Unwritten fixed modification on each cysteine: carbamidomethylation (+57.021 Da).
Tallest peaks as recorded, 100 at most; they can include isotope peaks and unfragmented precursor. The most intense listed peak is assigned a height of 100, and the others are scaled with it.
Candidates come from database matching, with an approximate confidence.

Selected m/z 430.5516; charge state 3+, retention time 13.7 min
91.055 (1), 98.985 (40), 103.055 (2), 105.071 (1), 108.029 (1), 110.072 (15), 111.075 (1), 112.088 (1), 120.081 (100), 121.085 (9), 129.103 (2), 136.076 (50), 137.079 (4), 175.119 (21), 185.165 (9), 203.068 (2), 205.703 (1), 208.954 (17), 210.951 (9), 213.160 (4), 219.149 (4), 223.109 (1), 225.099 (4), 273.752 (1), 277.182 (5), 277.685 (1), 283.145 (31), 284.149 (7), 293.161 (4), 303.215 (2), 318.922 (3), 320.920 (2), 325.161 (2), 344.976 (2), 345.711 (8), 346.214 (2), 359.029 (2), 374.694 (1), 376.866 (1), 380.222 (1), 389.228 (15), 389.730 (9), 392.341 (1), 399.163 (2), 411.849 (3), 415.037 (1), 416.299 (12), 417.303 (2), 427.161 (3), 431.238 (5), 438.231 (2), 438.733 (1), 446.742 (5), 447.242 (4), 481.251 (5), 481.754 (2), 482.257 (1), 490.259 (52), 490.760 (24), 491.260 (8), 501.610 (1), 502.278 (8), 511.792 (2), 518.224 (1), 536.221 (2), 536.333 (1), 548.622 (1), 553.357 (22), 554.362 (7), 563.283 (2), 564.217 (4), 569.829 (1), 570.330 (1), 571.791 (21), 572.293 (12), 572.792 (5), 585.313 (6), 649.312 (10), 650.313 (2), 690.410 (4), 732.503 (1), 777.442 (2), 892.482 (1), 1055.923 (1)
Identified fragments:
mz,ion
175.12,y1 +R
303.22,y2 +K
416.30,y3 +L
553.36,y4 +H
277.18,y4^2
690.41,y5 +H
345.71,y5^2
777.44,y6 +S
389.23,y6^2
892.48,y7 +D
446.74,y7^2
490.26,y8^2 +S
571.79,y9^2 +Y
536.33,y4-NH3
380.22,y6-H2O^2
438.23,y7-NH3^2
481.25,y8-H2O^2
563.28,y9-NH3^2
283.15,a2
203.07,SD internal
225.10,SH internal
427.16,SDSH internal
110.07,imm H
112.09,imm R-NH3
120.08,imm F
136.08,imm Y
111.08,imm H iso1
121.09,imm F iso1
137.08,imm Y iso1
277.69,y4^2 iso1
284.15,a2 iso1
346.21,y5^2 iso1
389.73,y6^2 iso1
417.30,y3 iso1
438.73,y7-NH3^2 iso1
447.24,y7^2 iso1
481.75,y8-H2O^2 iso1
482.26,y8-H2O^2 iso2
490.76,y8^2 iso1
491.26,y8^2 iso2
554.36,y4 iso1
572.29,y9^2 iso1
572.79,y9^2 iso2
Best hit: FYSDSHHLKR 0.99
Modified residues: none
Chemical formula: C58H84N18O16
Explained intensity: 75%
Bond coverage: 9 of 9
Source protein: PHD finger protein 3 (PHF3, Q92576)
Residues: 1923-1932
Protein's organism: Homo sapiens
Measured neutral mass: 1288.633 Da

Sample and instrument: The sample analysed here came from Homo sapiens. Sample conditions: treatment: SP1 motif DNA; method: label-free; reduction/alkylation: TCEP and MMTS. Peptides were generated by digestion with trypsin. Tandem mass spectra were obtained by HCD.